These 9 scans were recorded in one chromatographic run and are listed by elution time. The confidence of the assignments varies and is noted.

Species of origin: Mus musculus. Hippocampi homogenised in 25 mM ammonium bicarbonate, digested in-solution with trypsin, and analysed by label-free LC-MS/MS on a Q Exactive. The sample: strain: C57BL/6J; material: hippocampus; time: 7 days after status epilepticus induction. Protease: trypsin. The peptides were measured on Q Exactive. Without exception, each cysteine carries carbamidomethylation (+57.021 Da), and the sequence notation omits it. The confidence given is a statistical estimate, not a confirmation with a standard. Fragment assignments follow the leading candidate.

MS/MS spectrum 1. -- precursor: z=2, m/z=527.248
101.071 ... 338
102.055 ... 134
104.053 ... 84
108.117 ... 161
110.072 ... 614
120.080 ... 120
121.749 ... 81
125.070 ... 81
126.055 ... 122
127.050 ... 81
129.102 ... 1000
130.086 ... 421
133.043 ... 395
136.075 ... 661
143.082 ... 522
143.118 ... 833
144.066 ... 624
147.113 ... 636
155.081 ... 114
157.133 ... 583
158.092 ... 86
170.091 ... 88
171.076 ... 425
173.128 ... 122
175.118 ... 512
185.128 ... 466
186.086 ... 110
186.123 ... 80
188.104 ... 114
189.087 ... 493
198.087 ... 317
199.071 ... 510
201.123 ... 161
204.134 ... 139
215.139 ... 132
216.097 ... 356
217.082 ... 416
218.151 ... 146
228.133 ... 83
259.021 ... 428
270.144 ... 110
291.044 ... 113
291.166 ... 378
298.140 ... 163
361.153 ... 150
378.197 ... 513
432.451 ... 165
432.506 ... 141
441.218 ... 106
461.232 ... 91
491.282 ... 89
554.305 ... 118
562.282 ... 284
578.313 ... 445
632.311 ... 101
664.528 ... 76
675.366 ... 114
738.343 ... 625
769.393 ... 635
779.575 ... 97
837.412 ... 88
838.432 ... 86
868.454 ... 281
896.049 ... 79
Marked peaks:
129.102  y1-H2O
130.086  y1-NH3
133.043  imm(C(cam))
147.113  y1
186.123  y2-H2O
189.087  a2
199.071  b2-H2O
204.134  y2
217.082  b2
291.166  y3
298.140  b3-H2O
361.153  internal TVC
378.197  y4
491.282  y5
578.313  y6
738.343  y7
837.412  y8
Match: DTVCSLSSGK
Probability: 99%

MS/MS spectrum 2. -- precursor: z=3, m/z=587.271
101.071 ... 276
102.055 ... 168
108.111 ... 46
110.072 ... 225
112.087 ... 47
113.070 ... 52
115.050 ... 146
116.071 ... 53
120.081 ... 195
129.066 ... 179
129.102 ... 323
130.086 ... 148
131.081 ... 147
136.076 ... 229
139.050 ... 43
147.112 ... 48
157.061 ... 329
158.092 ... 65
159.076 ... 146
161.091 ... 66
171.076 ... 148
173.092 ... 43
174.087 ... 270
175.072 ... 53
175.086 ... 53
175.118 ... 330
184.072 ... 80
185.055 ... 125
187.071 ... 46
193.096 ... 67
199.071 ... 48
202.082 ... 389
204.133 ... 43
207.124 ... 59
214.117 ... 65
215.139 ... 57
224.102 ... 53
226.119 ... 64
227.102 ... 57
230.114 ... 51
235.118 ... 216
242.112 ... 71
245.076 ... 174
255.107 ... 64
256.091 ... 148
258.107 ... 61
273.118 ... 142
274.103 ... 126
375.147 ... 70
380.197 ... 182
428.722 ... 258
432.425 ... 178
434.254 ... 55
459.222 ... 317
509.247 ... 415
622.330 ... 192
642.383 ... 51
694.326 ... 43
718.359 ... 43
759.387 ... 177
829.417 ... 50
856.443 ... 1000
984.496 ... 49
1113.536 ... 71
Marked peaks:
101.071  imm(Q)
102.055  imm(E)
110.072  imm(H)
112.087  imm(R-NH3)
131.081  internal SA-CO
136.076  imm(Y)
158.092  y1-NH3
159.076  internal SA
173.092  internal AT
174.087  a2
175.118  y1
184.072  b2-H2O
185.055  b2-NH3
187.071  internal AD
202.082  b2
207.124  internal PH-CO
226.119  internal QP
230.114  internal EQ-CO
235.118  internal PH
245.076  internal DE
255.107  b3-H2O
256.091  b3-NH3
258.107  internal EQ
273.118  b3
274.103  internal SAD
375.147  internal TSAD
380.197  y6²⁺
428.722  y7²⁺
509.247  y4
622.330  y5
759.387  y6
856.443  y7
984.496  y8
1113.536  y9
Match: NSATSADEQPHIGNYR
Probability: 99%

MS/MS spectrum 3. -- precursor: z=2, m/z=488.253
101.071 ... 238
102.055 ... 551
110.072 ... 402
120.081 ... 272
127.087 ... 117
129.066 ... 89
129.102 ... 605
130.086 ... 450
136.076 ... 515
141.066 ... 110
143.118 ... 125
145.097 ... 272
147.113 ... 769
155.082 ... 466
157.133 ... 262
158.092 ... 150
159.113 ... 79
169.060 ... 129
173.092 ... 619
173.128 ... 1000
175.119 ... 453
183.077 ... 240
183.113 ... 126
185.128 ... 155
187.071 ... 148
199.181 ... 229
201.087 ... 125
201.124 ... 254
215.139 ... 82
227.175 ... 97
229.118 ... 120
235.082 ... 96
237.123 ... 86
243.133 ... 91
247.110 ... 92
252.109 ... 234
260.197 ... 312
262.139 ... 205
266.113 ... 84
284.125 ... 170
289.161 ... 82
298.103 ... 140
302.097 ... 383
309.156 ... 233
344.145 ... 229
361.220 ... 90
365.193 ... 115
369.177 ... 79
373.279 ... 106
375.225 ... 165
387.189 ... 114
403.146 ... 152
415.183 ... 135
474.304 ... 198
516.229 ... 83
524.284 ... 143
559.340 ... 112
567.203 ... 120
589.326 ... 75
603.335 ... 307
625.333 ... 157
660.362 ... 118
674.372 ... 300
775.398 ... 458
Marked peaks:
102.055  a1
129.102  y1-H2O
130.086  y1-NH3
147.113  y1
173.092  a2
183.077  b2-H2O
201.087  b2
260.197  y2
284.125  b3-H2O
302.097  internal ADD
344.145  internal DDL
373.279  y3
403.146  internal TADD
415.183  internal ADDL
603.335  y5
674.372  y6
Match: EATADDLIK
Probability: 90%

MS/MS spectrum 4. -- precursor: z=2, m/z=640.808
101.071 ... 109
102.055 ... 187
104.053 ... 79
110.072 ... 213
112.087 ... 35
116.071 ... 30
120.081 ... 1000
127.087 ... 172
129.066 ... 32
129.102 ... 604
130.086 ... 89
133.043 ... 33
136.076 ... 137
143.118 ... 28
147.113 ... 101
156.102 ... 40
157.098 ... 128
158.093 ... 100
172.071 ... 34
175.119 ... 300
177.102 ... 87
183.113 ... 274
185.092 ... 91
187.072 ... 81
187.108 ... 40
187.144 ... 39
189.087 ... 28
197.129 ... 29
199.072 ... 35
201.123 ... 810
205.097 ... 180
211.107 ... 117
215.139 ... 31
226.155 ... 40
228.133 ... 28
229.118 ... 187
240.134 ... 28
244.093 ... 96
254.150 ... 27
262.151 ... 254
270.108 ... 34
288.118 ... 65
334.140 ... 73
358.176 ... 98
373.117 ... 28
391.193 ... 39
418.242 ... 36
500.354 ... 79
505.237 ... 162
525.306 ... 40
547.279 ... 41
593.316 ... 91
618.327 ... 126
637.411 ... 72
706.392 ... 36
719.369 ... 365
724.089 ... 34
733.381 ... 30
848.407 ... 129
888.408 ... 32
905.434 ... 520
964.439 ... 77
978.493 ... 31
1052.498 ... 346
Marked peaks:
102.055  a1
112.087  imm(R-NH3)
120.081  imm(F)
158.093  y1-NH3
175.119  y1
177.102  internal FG-CO
187.072  internal GE
187.144  internal TL-CO
197.129  internal TL-H2O
201.123  a2
205.097  internal FG
211.107  b2-H2O
215.139  internal TL
228.133  internal LN
229.118  b2
244.093  internal NE
262.151  y2
270.108  internal GET-H2O
288.118  internal GET
334.140  internal FGE
358.176  b3-H2O
391.193  y3
505.237  y4
618.327  y5
719.369  y6
848.407  y7
888.408  y8-NH3
905.434  y8
1052.498  y9
Match: EVFGETLNESR
Probability: 99%

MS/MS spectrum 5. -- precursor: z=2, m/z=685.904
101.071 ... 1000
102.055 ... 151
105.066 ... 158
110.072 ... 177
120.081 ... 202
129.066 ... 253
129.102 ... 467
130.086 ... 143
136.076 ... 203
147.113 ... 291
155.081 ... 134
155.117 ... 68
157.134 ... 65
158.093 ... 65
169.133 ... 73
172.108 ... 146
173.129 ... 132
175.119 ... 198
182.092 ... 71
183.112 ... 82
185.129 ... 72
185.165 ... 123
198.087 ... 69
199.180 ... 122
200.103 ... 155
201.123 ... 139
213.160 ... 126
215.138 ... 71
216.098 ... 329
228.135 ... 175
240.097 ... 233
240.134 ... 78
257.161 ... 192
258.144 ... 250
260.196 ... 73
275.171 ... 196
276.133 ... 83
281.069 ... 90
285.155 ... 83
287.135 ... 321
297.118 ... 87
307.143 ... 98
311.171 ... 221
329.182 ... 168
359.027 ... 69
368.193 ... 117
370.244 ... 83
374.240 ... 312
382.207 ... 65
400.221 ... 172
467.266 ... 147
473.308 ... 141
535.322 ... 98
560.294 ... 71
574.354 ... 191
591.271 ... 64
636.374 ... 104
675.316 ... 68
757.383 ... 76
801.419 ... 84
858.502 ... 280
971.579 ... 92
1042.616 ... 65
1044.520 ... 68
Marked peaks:
101.071  imm(Q)
129.102  y1-H2O
130.086  y1-NH3
147.113  y1
173.129  a2
183.112  b2-H2O
201.123  b2
257.161  y2-H2O
258.144  y2-NH3
275.171  y2
285.155  internal LGN
287.135  internal SQA
311.171  b3-H2O
329.182  b3
374.240  y3
382.207  b4-H2O
400.221  b4
473.308  y4
574.354  y5
858.502  y8
971.579  y9
1042.616  y10
Match: LSQALGNITVVQK
Probability: 99%

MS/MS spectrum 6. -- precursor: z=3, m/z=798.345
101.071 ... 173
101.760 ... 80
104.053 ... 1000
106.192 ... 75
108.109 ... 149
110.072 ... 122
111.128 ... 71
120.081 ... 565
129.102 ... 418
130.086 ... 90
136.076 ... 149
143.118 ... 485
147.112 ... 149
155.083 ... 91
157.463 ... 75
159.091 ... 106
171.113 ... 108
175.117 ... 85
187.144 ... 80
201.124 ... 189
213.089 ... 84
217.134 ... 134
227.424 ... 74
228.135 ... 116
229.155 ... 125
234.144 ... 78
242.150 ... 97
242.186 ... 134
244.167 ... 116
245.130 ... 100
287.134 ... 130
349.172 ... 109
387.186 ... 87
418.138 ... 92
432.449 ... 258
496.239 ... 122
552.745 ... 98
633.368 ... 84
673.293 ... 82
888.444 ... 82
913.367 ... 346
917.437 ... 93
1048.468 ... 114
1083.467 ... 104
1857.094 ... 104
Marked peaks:
101.071  imm(Q)
104.053  imm(M)
120.081  imm(F)
129.102  y1-H2O
130.086  y1-NH3
143.118  internal LG-CO
147.112  y1
171.113  internal LG
228.135  internal GLG
234.144  y2
287.134  b3
349.172  y3
496.239  y4
673.293  y13²⁺
913.367  y9
917.437  b9
1048.468  b10
1083.467  y11
Match: TGQTDPFLGMMMGLGGGMDFDSK
Probability: 90%

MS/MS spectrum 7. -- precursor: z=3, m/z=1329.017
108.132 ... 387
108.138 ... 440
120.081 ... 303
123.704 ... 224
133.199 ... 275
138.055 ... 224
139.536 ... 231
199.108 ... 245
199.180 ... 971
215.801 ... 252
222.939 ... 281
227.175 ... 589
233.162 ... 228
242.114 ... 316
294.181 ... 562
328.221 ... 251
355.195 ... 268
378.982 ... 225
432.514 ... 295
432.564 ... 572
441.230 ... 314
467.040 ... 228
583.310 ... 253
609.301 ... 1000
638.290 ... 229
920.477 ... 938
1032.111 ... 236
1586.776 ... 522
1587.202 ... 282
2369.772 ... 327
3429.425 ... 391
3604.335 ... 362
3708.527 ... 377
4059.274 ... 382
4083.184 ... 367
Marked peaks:
120.081  imm(F)
199.108  internal PT
199.180  a2
227.175  b2
242.114  internal GSP
294.181  y2
328.221  b3
441.230  internal PTIE
583.310  b6-NH3
609.301  y4
920.477  y7
1586.776  y13
Match: ILTSANTLYQVIANRPALLDCAFFGSPMPTIEWFK
Probability: 60%

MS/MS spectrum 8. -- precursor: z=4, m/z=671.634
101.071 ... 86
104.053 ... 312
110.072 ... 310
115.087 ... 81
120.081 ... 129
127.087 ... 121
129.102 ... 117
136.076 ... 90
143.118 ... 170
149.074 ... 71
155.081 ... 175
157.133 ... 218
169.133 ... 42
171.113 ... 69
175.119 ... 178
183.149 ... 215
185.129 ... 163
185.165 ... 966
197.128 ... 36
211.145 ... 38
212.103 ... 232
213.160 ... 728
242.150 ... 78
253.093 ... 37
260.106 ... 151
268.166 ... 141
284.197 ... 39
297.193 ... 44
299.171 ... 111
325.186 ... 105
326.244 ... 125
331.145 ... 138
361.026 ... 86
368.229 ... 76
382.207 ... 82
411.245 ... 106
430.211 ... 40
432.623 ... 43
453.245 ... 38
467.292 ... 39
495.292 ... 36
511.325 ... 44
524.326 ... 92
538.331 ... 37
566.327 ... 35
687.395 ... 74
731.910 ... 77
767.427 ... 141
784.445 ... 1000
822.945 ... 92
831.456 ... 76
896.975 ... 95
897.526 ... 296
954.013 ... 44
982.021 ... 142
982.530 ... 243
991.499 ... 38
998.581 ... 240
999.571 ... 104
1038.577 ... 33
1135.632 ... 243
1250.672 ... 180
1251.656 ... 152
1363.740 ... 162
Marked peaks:
101.071  imm(Q)
104.053  imm(M)
110.072  imm(H)
127.087  internal GP-CO
136.076  imm(Y)
143.118  internal LG-CO
155.081  internal GP
157.133  internal LA-CO
171.113  internal LG
175.119  y1
183.149  internal PL-CO
185.129  internal LA
185.165  a2
211.145  internal PL
212.103  internal GGP
213.160  b2
242.150  internal LAG
253.093  internal DH
260.106  internal MQ
268.166  internal GPL
284.197  internal VLA
299.171  internal QAV
325.186  internal GGPL
326.244  b3
331.145  internal MQA
411.245  y3
430.211  internal GIMQ
511.325  b6
524.326  y4
687.395  y5
731.910  y12²⁺
767.427  y13²⁺
784.445  y6
822.945  y14-NH3²⁺
831.456  y14²⁺
896.975  y15²⁺
897.526  y7
982.021  y17²⁺
982.530  y17²⁺ 13C
998.581  y8
1038.577  y18²⁺
1135.632  y9
1250.672  y10
1363.740  y11
Match: LVLAGGPLGIMQAVLDHTIPYLHVR
Probability: 99%

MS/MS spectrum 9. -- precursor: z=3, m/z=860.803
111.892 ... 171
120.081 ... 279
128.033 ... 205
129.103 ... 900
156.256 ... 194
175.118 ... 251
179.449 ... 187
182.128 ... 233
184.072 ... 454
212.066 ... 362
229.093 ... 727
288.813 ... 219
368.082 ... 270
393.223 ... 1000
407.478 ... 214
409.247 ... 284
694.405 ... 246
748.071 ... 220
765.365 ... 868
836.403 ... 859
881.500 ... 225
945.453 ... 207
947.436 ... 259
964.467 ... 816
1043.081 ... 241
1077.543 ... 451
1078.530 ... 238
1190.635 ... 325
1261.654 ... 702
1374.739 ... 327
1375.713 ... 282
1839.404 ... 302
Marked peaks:
120.081  imm(F)
175.118  y1
212.066  b2-NH3
229.093  b2
393.223  y3
765.365  y6
836.403  y7
947.436  y8-NH3
964.467  y8
1077.543  y9
1190.635  y10
1261.654  y11
1374.739  y12
Match: NNPPTIVQDKVLALIQAWADAFR
Probability: 90%